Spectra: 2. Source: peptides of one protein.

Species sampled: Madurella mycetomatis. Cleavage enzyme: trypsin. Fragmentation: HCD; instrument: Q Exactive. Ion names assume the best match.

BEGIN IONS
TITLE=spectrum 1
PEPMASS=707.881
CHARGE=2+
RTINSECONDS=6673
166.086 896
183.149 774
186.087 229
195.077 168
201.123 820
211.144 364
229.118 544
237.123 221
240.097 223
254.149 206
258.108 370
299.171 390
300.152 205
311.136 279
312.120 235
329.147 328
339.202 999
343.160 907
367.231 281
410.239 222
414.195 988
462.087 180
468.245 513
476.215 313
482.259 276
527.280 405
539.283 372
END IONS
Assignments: 166.086 -> y1 +F | 237.123 -> y2 +A | 229.118 -> b2 +DL | 343.160 -> b3 +N | 414.195 -> b4 +A | 527.280 -> b5 +L | 476.215 -> y4-H2O | 201.123 -> a2 | 183.149 -> int PI-CO | 186.087 -> int NA | 211.144 -> int PI | 240.097 -> int QE-H2O | 258.108 -> int QE | 299.171 -> int LNA | 311.136 -> int QEA-H2O | 329.147 -> int QEA | 339.202 -> int PIQ | 410.239 -> int APIQ | 468.245 -> int PIQE | 539.283 -> int PIQEA
Top hit: DLNALLAPIQEAF, probability 99%

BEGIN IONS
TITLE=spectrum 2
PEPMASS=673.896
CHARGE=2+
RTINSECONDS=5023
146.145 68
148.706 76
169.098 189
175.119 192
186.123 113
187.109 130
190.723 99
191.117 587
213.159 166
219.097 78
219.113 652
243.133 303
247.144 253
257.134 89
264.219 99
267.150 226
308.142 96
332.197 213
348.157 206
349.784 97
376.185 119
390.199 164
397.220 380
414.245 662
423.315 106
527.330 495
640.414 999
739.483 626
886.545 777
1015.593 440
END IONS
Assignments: 175.119 -> y1 +R | 414.245 -> y4 +PAA | 527.330 -> y5 +L | 640.414 -> y6 +L | 739.483 -> y7 +V | 886.545 -> y8 +F | 1015.593 -> y9 +E | 219.113 -> b2 +AF | 332.197 -> b3 +I | 397.220 -> y4-NH3 | 191.117 -> a2 | 169.098 -> int PA | 213.159 -> int VL | 243.133 -> int IE | 247.144 -> int FV | 376.185 -> int EFV
Top hit: AFIEFVLLPAAR, probability 99%

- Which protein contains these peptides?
  Tyrosine--tRNA ligase (MMYC01_207742, A0A175VWQ8).

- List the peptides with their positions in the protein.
  AFIEFVLLPAAR (262-273), DLNALLAPIQEAF (321-333).

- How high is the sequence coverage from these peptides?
  25 of 388 amino acid residues (6%).